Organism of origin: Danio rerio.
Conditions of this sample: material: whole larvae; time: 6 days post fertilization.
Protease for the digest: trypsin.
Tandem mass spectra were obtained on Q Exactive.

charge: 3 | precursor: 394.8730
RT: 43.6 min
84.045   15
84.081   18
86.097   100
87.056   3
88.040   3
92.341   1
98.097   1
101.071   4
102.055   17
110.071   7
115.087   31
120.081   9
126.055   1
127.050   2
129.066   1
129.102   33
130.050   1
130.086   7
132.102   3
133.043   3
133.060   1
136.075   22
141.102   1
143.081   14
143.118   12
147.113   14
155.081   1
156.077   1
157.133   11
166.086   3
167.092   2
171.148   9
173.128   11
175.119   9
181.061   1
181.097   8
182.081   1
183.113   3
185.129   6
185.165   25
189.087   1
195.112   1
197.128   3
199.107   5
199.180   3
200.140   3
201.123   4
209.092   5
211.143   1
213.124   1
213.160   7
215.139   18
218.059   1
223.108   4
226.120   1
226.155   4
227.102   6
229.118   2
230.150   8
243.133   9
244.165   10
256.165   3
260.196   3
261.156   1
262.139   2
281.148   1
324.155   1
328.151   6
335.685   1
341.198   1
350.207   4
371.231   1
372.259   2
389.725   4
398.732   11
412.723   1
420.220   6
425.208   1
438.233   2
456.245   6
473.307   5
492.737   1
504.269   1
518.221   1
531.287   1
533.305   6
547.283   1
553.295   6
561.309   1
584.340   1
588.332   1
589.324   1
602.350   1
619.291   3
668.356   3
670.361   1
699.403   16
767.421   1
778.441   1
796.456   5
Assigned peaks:
| m/z | ion |
|---|---|
| 175.12 | y1 +R |
| 420.22 | y4 +SSA |
| 533.31 | y5 +I |
| 670.36 | y6 +H |
| 335.69 | y6^2 |
| 767.42 | y7 +P |
| 412.72 | y8^2 +G |
| 492.74 | y9^2 +C[Carbamidomethyl] |
| 171.15 | a2 |
| 86.10 | immonium L/I |
| 110.07 | immonium H |
| 133.04 | immonium C(cam) |
Proposed peptides: {"VVC[Carbamidomethyl]GPHISSAR": 0.99}
Modifications: carbamidomethylation on C3 | Elemental formula: C49H83N17O15S | Calculated mass: 1181.5975 Da | Matched intensity: 23% | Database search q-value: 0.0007 | Order not fixed by the main ion series: S8-A10